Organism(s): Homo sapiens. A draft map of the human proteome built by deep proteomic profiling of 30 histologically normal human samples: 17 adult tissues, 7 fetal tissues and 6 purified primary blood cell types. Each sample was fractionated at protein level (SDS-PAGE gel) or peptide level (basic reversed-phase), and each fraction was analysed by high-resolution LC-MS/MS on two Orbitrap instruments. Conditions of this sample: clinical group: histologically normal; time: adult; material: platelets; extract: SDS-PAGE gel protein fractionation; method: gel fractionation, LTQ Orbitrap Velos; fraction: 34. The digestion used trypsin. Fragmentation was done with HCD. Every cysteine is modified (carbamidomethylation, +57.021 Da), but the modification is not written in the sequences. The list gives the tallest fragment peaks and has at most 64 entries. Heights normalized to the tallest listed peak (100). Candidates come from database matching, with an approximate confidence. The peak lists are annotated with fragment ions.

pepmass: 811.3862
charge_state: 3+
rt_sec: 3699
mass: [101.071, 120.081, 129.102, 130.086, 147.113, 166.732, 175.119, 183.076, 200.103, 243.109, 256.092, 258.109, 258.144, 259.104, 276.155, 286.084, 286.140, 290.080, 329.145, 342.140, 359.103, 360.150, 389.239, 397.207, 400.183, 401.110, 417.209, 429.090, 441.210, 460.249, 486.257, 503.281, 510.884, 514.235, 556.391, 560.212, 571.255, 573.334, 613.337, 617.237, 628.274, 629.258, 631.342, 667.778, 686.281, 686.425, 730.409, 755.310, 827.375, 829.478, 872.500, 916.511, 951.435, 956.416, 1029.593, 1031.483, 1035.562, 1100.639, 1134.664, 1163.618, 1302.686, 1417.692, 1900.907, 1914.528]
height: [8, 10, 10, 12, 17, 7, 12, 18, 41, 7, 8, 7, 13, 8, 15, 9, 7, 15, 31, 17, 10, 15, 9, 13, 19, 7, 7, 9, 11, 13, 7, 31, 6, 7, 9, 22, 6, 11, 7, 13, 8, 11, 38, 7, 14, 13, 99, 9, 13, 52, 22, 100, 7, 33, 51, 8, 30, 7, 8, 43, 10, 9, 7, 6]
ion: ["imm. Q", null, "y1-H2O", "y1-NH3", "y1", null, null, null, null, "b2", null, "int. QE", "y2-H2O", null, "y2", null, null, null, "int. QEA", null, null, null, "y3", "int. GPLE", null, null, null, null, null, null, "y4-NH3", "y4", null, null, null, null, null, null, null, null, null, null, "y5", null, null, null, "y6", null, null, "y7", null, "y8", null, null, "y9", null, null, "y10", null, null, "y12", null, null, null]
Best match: [Carbamyl]-AQEACGPLEMDSALSVVQNLEK
Posterior probability: 99%
Formula: C100H166N28O38S2
Error: +0.3 ppm
Observed mass: 2431.137 Da
Order not fixed by the main ion series: A1-Q2, E3-M10, D11-S12